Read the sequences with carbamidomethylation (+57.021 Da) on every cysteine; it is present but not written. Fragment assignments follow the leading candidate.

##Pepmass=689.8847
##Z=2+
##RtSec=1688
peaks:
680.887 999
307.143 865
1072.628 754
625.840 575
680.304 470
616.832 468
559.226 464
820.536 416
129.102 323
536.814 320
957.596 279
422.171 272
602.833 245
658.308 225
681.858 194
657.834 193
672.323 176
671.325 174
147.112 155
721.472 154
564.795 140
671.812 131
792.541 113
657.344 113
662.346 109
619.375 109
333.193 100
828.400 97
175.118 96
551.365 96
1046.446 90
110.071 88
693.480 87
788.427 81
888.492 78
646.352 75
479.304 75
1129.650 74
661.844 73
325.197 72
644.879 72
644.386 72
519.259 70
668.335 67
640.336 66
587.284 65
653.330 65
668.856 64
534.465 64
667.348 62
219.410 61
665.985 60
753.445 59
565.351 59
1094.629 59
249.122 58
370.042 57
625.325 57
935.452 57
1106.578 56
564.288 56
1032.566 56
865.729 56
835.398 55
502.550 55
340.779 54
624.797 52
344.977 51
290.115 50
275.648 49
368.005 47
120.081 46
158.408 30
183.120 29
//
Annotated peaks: Imm-H at 110.071 | y1-H2O at 129.102 | y1 at 147.112 | y2-NH3 at 290.115 | y2 at 307.143 | b3 at 325.197 | y3 at 422.171 | b9++ at 479.304 | b10++ at 536.814 | b5 at 551.365 | y4 at 559.226 | b11++ at 616.832 | precursor-H2O++ at 680.887 | a7 at 693.480 | b7 at 721.472 | a8 at 792.541 | b8 at 820.536 | y7 at 828.400 | b9 at 957.596 | b10 at 1072.628
Candidate: PARLLGLVHDCK
How sure: 99%
Modified residues: only the fixed ones | Error: -0.2 ppm | Matched intensity: 53% | Order taken from the database: P1-R3, G6-L7

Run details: Sample details: run type: standard. MS2 fragmentation method: HCD. The peptides are synthetic standards.